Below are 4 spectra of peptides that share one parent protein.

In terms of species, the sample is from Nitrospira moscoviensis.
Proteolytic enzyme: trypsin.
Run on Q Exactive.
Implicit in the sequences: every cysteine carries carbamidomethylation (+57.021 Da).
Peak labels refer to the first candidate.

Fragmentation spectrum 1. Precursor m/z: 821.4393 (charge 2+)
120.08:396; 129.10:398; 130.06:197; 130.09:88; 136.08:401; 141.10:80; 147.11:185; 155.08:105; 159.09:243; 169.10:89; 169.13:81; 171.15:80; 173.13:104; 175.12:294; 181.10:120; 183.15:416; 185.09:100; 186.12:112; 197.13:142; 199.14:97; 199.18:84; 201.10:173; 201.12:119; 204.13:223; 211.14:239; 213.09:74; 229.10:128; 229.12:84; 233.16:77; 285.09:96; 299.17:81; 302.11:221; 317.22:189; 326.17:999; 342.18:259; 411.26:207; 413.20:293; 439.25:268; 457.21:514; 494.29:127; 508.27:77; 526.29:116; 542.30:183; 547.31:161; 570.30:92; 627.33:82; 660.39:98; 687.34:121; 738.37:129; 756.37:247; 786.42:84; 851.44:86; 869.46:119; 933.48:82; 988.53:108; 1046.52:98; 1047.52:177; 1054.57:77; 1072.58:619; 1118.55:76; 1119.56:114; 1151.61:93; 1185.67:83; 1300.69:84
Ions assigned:
147.11 y1 +K
204.13 y2 +G
317.22 y3 +I
547.31 y5 +TE
660.39 y6 +L
1072.58 y10
1185.67 y11 +L
1300.69 y12 +D
229.10 b2 +MP
342.18 b3 +L
457.21 b4 +D
570.30 b5 +L
129.10 y1-H2O
130.09 y1-NH3
186.12 y2-H2O
1054.57 y10-H2O
201.10 a2
542.30 a5
326.17 int(PLD)
411.26 int(LPSL)
413.20 int(DLPS)
439.25 int(PLDL)
526.29 int(PSLDL)
627.33 int(PSLDLT)
Best match: MPLDLPSLDLTEIGK
Assignment confidence: 99%

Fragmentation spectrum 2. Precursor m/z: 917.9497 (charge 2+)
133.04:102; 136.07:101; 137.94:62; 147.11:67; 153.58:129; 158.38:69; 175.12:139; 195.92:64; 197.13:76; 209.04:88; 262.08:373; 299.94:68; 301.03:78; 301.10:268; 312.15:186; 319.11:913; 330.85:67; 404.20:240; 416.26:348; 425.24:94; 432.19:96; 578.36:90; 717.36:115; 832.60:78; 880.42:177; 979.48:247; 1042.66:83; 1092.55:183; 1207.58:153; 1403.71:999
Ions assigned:
175.12 y1 +R
416.26 y4 +GIA
717.36 y7 +GED
880.42 y8 +Y
979.48 y9 +V
1092.55 y10 +I
1207.58 y11 +D
1403.71 y13 +PV
262.08 b2 +CT
319.11 b3 +G
432.19 b4 +L
301.10 b3-H2O
133.04 a1
404.20 a4
197.13 int(PV)
312.15 int(PVD)
425.24 int(LPVD)
136.07 imm(Y)
Best match: CTGLPVDIVYGEDGIAR
Assignment confidence: 99%

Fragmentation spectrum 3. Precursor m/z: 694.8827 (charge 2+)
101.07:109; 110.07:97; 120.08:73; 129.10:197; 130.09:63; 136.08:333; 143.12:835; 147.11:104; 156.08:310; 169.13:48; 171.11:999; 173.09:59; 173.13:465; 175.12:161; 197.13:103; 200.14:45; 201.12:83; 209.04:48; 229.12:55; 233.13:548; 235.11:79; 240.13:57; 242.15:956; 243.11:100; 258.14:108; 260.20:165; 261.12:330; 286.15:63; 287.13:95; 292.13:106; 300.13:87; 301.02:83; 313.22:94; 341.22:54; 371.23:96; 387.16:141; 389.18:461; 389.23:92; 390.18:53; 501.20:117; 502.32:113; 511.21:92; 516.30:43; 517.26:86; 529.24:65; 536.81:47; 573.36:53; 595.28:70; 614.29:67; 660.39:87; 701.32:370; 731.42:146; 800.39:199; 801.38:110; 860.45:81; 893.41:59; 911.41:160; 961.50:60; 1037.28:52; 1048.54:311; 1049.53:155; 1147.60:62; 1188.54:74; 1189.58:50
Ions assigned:
147.11 y1 +K
260.20 y2 +L
389.23 y3 +E
502.32 y4 +I
573.36 y5 +A
660.39 y6 +S
731.42 y7 +A
1048.54 y10 +STE
1147.60 y11 +V
171.11 b2 +AV
242.15 b3 +A
341.22 b4 +V
129.10 y1-H2O
130.09 y1-NH3
371.23 y3-H2O
143.12 a2
313.22 a4
240.13 int(AVS-H2O)
258.14 int(AVS)
Best match: AVAVSTEASAIELK
Assignment confidence: 99%

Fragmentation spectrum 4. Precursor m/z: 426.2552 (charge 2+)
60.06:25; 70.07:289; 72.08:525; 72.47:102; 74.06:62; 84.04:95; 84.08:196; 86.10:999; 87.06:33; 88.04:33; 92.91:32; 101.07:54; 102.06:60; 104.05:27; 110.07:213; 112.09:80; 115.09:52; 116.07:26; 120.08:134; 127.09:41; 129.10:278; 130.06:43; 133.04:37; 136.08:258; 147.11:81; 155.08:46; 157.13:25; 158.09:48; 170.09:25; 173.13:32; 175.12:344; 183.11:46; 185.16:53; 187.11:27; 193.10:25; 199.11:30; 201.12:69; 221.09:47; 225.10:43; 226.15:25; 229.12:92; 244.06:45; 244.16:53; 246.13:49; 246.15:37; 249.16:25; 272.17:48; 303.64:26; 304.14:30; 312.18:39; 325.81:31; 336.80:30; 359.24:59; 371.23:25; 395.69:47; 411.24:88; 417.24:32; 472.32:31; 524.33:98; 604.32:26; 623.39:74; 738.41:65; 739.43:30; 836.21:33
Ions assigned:
175.12 y1 +R
312.18 y2 +H
411.24 y3 +V
524.33 y4 +L
623.39 y5 +V
738.41 y6 +D
229.12 b2 +ID
158.09 y1-NH3
201.12 a2
417.24 precursor-H2O²⁺
72.08 imm(V)
86.10 imm(L/I)
88.04 imm(D)
110.07 imm(H)
112.09 imm(R-NH3)
Best match: IDVLVHR
Assignment confidence: 99%

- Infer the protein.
  1-deoxy-D-xylulose 5-phosphate reductoisomerase (dxr, A0A0K2GA35).

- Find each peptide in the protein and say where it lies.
  AVAVSTEASAIELK (53-66), CTGLPVDIVYGEDGIAR (69-85), IDVLVHR (234-240), MPLDLPSLDLTEIGK (278-292).

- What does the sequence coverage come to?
  14% coverage, from 53 of 386 residues.